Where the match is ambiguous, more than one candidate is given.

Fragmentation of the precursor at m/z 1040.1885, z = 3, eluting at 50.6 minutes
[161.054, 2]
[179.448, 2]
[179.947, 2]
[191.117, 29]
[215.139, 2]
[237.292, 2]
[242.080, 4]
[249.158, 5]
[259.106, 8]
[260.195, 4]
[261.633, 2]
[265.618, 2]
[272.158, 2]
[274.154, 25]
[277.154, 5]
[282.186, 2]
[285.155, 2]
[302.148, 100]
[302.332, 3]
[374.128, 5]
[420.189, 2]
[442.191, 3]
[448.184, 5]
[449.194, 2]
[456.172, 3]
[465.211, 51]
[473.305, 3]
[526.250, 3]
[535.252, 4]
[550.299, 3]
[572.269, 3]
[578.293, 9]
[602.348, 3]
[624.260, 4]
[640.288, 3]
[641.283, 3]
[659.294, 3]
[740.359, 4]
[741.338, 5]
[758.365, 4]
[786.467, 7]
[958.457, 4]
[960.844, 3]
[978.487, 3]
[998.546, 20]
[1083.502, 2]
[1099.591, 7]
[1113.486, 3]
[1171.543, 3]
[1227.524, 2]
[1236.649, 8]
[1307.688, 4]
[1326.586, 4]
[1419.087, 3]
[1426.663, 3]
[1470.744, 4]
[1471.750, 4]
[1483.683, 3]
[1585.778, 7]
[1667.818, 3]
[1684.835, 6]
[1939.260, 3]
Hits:
* [Delta:H(2)C(2)]-FQYIVSDNGITAVVDYAHTPDALENVLK | 90%
Modified residues: an acetaldehyde adduct on the N-terminus
Precursor mass error: -7.1 ppm
Matched intensity: 70%
Backbone bonds with an ion: 14 of 27
Protein: UDP-N-acetylmuramoyl-L-alanyl-D-glutamate--2,6-diaminopimelate ligase (murE, A5FIX9)
Organism: Flavobacterium johnsoniae
Residues the ladder does not order: F1-Q2, V5-V13, P20-D21, A22-L23, N25-V26, L27-K28
Assigned peaks: y2 = 260.195 | y4 = 473.305 | y5 = 602.348 | y7 = 786.467 | y9 = 998.546 | y10 = 1099.591 | y10²⁺ = 550.299 | y11 = 1236.649 | y12 = 1307.688 | y13 = 1470.744 | y14 = 1585.778 | y15 = 1684.835 | b2 = 302.148 | b3 = 465.211 | b4 = 578.293 | y15-NH3 = 1667.818 | b3-NH3 = 448.184 | a2 = 274.154 | internal IT = 215.139 | internal YI-CO = 249.158 | internal GIT = 272.158 | internal YI = 277.154 | internal NGI = 285.155 | internal SDNG = 374.128 | internal PDALE = 526.250 | internal PDALEN = 640.288 | y13 M+1 = 1471.750

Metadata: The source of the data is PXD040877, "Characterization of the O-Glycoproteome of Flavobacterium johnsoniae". Sample source (organism): Flavobacterium johnsoniae UW101. Sample conditions: strain: UW101; material: soluble fraction; extract: SDS-PAGE gel bands, trypsin digest. For digestion, trypsin was used. Mass spectrometer used: Orbitrap Fusion Lumos.